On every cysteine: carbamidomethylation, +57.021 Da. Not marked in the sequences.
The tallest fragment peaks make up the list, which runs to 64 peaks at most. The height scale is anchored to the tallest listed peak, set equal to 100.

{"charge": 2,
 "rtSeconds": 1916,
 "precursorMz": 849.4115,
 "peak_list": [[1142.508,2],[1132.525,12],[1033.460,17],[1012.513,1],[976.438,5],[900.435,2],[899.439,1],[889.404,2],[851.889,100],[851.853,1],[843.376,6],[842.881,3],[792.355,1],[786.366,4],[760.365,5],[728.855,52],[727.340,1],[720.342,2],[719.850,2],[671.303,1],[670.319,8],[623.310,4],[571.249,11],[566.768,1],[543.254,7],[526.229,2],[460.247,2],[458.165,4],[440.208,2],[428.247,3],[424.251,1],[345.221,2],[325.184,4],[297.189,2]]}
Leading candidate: DNLQSQILQDDPPSK
Reliability: fairly high, 90%
Chemical formula: C71H116N20O28; Error: -10.8 ppm; Explained intensity: 4%; Neutral mass: 1696.808 Da; Residues the ladder does not order: D1-Q6, Q9-D11, P12-K15
Fragment matches: 786.366 y7, 428.247 y4, 900.435 y8 iso1, 899.439 y8, 1012.513 y9

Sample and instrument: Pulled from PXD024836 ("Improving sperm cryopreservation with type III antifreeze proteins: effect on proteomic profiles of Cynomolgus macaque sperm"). Recorded for this sample: organism: Macaca fascicularis; material: sperm. The enzyme used for digestion was trypsin. Tandem mass spectra were obtained on timsTOF Pro.